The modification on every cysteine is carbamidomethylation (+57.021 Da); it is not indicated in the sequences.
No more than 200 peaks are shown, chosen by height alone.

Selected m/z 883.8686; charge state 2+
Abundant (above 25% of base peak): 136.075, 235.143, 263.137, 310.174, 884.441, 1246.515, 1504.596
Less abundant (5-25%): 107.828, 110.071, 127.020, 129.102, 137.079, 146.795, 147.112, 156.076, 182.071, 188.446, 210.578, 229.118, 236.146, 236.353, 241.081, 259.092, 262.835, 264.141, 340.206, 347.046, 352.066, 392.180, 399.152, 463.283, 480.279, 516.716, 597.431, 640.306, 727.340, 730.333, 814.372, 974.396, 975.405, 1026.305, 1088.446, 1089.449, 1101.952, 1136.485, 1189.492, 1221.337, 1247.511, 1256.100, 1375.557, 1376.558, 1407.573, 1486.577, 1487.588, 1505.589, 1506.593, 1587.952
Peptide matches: {"YVEEGTNCSSCGIYK": 0.99}
Elemental formula: C73H111N19O28S2
Calculated mass: 1765.7287 Da
Explained intensity: 77%
Backbone bonds with an ion: 12 of 14
Protein match: Uncharacterized protein LOC116307463 (LOC116307463, A0A6P8J9S9)
Position in protein: 142-156
Measured neutral mass: 1765.723 Da
Assigned peaks: 147.11 (y_1), 310.17 (y_2), 480.28 (y_4), 640.31 (y_5), 727.34 (y_6), 814.37 (y_7), 974.40 (y_8), 1088.45 (y_9), 1189.49 (y_10), 1246.52 (y_11), 1375.56 (y_12), 1504.60 (y_13), 263.14 (b_2), 392.18 (b_3), 129.10 (y_1-H2O), 1486.58 (y_13-H2O), 235.14 (a_2), 229.12 (internal VE), 241.08 (internal EE-H2O), 259.09 (internal EE), 136.08 (immonium Y), 137.08 (immonium Y iso1), 236.15 (a_2 iso1), 264.14 (b_2 iso1), 975.41 (y_8 iso1), 1089.45 (y_9 iso1), 1247.51 (y_11 iso1), 1376.56 (y_12 iso1), 1487.59 (y_13-H2O iso1), 1505.59 (y_13 iso1), 1506.59 (y_13 iso2)

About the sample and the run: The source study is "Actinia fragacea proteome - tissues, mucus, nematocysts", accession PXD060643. Species sampled: Actinia fragacea. Sample details: extract: SDT buffer protein extract, trypsin digest. Protease for the digest: trypsin. MS used: Q Exactive HF.